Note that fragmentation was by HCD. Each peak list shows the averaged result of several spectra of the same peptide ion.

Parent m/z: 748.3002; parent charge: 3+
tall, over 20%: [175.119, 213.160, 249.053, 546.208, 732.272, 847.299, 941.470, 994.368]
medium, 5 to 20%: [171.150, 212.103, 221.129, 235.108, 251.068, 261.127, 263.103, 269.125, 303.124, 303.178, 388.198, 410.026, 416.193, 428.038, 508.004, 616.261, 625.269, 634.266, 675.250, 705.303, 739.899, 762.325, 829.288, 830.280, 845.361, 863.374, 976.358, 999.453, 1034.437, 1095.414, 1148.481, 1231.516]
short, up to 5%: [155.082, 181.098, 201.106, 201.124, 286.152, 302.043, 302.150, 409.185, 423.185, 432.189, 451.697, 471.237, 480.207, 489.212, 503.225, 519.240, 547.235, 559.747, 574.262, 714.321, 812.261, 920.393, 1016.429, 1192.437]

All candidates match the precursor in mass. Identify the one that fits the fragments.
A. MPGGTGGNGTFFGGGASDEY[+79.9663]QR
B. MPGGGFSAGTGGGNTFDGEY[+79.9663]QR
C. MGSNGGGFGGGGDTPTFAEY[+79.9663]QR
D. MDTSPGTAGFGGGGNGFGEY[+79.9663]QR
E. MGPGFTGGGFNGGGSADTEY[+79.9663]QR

B, i.e. MPGGGFSAGTGGGNTFDGEY[+79.9663]QR. A count of matched b and y ions gives 4 for A, 16 for B, 5 for C, 5 for D and 6 for E.

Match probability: 0.99
Ion assignments: PG internal at 155.08, y1 at 175.12, a2 at 201.11, PGG internal at 212.10, FS internal at 235.11, FD internal at 263.10, PGGG internal at 269.13, y2-NH3 at 286.15, y2 at 303.18, PGGGF internal at 416.19, PGGGFS internal at 503.23, a6 at 519.24, y3 at 546.21, b6 at 547.24, b7-H2O at 616.26, b7 at 634.27, y4 at 675.25, b8 at 705.30, y5 at 732.27, b9 at 762.33, y6-H2O at 829.29, y6-NH3 at 830.28, b10-H2O at 845.36, y6 at 847.30, b10 at 863.37, b11 at 920.39, y7-H2O at 976.36, y7 at 994.37, b13-H2O at 1016.43, b13 at 1034.44, y8 at 1095.41, b14 at 1148.48, y9-NH3 at 1192.44, b15-H2O at 1231.52